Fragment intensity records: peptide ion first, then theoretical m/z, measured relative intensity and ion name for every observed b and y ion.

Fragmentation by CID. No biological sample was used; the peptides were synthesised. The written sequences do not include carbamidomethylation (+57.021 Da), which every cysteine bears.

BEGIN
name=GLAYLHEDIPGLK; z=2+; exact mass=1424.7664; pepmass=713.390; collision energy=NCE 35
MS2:
242.150:76 b3
260.197:31 y2
317.218:19 y3
321.695:13 y6 2+
386.216:9 y7 2+
405.213:133 b4
414.271:800 y4
450.217:5 b8 2+
454.745:211 y8 2+
511.287:139 y9 2+
518.297:69 b5
527.355:406 y5
583.796:100 b11 2+
592.819:184 y10 2+
628.338:422 y11 2+
640.338:37 b12 2+
642.382:154 y6
655.356:212 b6
771.425:399 y7
784.399:116 b7
899.426:507 b8
908.484:999 y8
1012.510:727 b9
1021.568:399 y9
1109.563:34 b10
1166.584:80 b11
1184.631:126 y10
1255.668:33 y11
1279.668:151 b12
END

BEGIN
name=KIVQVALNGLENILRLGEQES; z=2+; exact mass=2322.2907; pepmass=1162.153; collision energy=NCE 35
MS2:
341.255:25 b3
363.151:13 y3
469.313:24 b4
492.194:8 y4
518.829:3 b10 2+
549.215:20 y5
568.382:100 b5
583.351:19 b11 2+
639.419:101 b6
640.372:35 b12 2+
644.331:29 y11 2+
662.299:149 y6
729.383:8 y13 2+
752.503:222 b7
753.456:64 b14 2+
786.405:21 y14 2+
818.400:623 y7
831.507:187 b15 2+
842.947:16 y15 2+
866.546:175 b8
878.465:14 y16 2+
888.049:261 b16 2+
916.559:68 b17 2+
923.567:66 b9
931.484:441 y8
981.081:332 b18 2+
1036.651:258 b10
1041.563:26 y19 2+
1045.110:431 b19 2+
1098.105:34 y20 2+
1109.631:999 b20 2+
1158.611:3 y10
1165.694:28 b11
1279.737:102 b12
1287.654:368 y11
1392.821:205 b13
1400.738:147 y12
1457.759:718 y13
1505.905:314 b14
1571.802:649 y14
1662.006:358 b15
1684.886:413 y15
1755.924:596 y16
1775.090:103 b16
1832.112:26 b17
1854.992:200 y17
1961.154:43 b18
1983.051:98 y18
END

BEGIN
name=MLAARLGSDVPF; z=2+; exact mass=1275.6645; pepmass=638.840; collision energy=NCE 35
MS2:
245.132:16 b2
263.139:476 y2
316.169:12 b3
357.210:6 b7 2+
362.207:29 y3
387.206:12 b4
400.726:4 b8 2+
458.239:21 b9 2+
477.234:10 y4
481.259:8 y9 2+
507.774:70 b10 2+
516.777:23 y10 2+
543.307:38 b5
556.300:203 b11 2+
564.266:49 y5
573.319:19 y11 2+
621.288:267 y6
656.391:28 b6
713.413:50 b7
734.372:16 y7
800.445:14 b8
890.473:18 y8
915.472:62 b9
961.510:19 y9
1014.540:999 b10
1032.547:50 y10
1111.593:10 b11
1145.631:2 y11
END

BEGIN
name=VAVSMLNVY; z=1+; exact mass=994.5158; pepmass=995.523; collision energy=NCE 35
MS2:
281.150:1 y2
357.213:1 b4
395.193:4 y3
488.254:18 b5
508.277:14 y4
601.338:68 b6
639.317:17 y5
715.381:188 b7
726.349:39 y6
814.449:999 b8
825.417:22 y7
896.455:1 y8
END

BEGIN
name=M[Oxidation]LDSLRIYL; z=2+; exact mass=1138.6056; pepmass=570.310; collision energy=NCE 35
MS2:
261.127:148 b2
295.165:251 y2
339.221:2 y5 2+
366.689:20 b6 2+
376.154:111 b3
408.249:49 y3
423.231:214 b7 2+
440.250:5 y7 2+
463.186:68 b4
496.792:23 y8 2+
504.763:999 b8 2+
564.350:138 y4
576.270:4 b5
677.434:88 y5
732.371:171 b6
764.466:192 y6
845.455:597 b7
879.493:416 y7
992.578:27 y8
1008.518:148 b8
END

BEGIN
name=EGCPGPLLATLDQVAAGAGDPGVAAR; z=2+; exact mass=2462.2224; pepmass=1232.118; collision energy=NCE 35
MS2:
347.102:1 b3
416.262:2 y4
473.283:8 y5
501.176:6 b5
556.296:1 y13 2+
570.336:999 y6
598.229:2 b6
620.326:3 y14 2+
685.363:30 y7
711.313:21 b7
734.381:3 y16 2+
742.384:135 y8
784.905:3 y17 2+
813.421:63 y9
820.424:3 y18 2+
824.397:52 b8
870.443:304 y10
876.966:5 y19 2+
895.434:76 b9
933.508:4 y20 2+
941.480:216 y11
982.034:6 y21 2+
996.482:30 b10
1010.545:4 y22 2+
1012.517:401 y12
1059.071:595 y23 2+
1109.566:42 b11
1111.585:107 y13
1139.086:39 y24 2+
1167.597:20 y25 2+
1239.644:34 y14
1352.651:25 b13
1354.671:178 y15
1451.720:100 b14
1467.755:94 y16
1522.757:68 b15
1568.803:192 y17
1593.794:104 b16
1639.840:197 y18
1650.816:15 b17
1721.853:63 b18
1752.924:64 y19
1778.874:17 b19
1866.008:2 y20
1893.901:159 b20
1963.061:15 y21
1990.954:1 b21
END

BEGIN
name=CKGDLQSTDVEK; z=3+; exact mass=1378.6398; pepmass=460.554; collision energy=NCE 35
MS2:
138.581:1 y2 2+
145.070:2 b2 2+
147.113:31 y1
188.116:2 y3 2+
231.094:21 b4 2+
245.629:12 y4 2+
276.155:32 y2
287.636:82 b5 2+
289.133:31 b2
296.153:213 y5 2+
339.669:147 y6 2+
346.154:16 b3
351.666:879 b6 2+
375.224:92 y3
395.182:248 b7 2+
403.698:223 y7 2+
445.705:123 b8 2+
460.240:2 y8 2+
461.181:30 b4
490.251:104 y4
503.219:51 b9 2+
546.264:24 y10 2+
552.753:64 b10 2+
574.265:261 b5
591.298:334 y5
610.312:16 y11 2+
617.274:188 b11 2+
678.330:999 y6
702.324:86 b6
789.356:83 b7
806.389:21 y7
1005.431:1 b9
1091.521:1 y10
1104.499:3 b10
END

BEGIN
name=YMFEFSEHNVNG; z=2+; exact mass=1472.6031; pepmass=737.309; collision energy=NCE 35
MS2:
289.151:3 y3
295.111:60 b2
335.151:12 y6 2+
403.194:20 y4
442.180:92 b3
452.201:92 y8 2+
536.216:106 b8 2+
540.253:56 y5
571.222:114 b4
590.257:139 y10 2+
593.237:110 b9 2+
642.771:309 b10 2+
655.777:128 y11 2+
669.295:155 y6
699.793:999 b11 2+
718.291:206 b5
756.327:106 y7
805.323:33 b6
903.396:122 y8
934.365:40 b7
1032.438:104 y9
1071.424:55 b8
1179.506:159 y10
1185.467:54 b9
1284.535:553 b10
1310.547:8 y11
END

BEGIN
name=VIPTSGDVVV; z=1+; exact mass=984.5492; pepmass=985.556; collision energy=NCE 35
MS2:
316.223:1 y3
411.260:4 b4
431.250:1 y4
488.271:1 y5
498.292:6 b5
555.314:8 b6
575.304:25 y6
670.341:74 b7
676.351:3 y7
769.409:455 b8
773.404:999 y8
868.477:802 b9
886.488:5 y9
END